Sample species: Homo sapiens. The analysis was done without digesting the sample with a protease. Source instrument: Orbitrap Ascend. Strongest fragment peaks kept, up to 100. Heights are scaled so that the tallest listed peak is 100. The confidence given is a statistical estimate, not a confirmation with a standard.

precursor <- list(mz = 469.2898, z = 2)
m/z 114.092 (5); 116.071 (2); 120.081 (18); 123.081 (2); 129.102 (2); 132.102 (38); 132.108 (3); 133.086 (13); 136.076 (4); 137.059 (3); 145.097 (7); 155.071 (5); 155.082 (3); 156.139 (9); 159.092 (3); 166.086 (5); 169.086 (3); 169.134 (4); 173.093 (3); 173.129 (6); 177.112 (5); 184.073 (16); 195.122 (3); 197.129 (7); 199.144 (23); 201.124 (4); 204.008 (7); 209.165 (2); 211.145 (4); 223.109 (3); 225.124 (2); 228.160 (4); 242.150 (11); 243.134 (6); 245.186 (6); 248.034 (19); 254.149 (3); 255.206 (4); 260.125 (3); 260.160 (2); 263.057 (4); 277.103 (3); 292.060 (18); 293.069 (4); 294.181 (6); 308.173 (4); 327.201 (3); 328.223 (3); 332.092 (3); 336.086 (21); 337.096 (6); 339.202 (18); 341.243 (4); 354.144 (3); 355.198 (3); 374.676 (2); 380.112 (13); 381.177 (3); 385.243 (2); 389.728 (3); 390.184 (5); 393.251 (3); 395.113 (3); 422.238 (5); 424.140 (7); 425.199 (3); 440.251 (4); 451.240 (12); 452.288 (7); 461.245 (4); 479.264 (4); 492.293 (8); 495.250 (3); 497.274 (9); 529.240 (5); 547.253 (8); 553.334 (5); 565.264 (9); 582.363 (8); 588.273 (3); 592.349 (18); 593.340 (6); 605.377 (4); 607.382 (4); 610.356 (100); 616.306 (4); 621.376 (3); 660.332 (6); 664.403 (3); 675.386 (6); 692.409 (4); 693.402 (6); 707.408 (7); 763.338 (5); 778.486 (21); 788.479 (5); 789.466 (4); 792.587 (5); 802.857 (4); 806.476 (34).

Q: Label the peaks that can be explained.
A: 132.102 y1, 328.223 y3, 385.243 y4, 211.145 b2, 339.202 b3, 452.288 b4, 553.334 b5, 610.356 b6, 707.408 b7, 806.476 b8, 114.092 y1-H2O, 592.349 b6-H2O, 582.363 a6, 778.486 a8, 254.149 internal-GPV, 355.198 internal-TGPV, 440.251 internal-PQLT, 497.274 internal-PQLTG

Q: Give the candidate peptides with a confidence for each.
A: LPQLTGPVL
Estimated confidence: high, 98%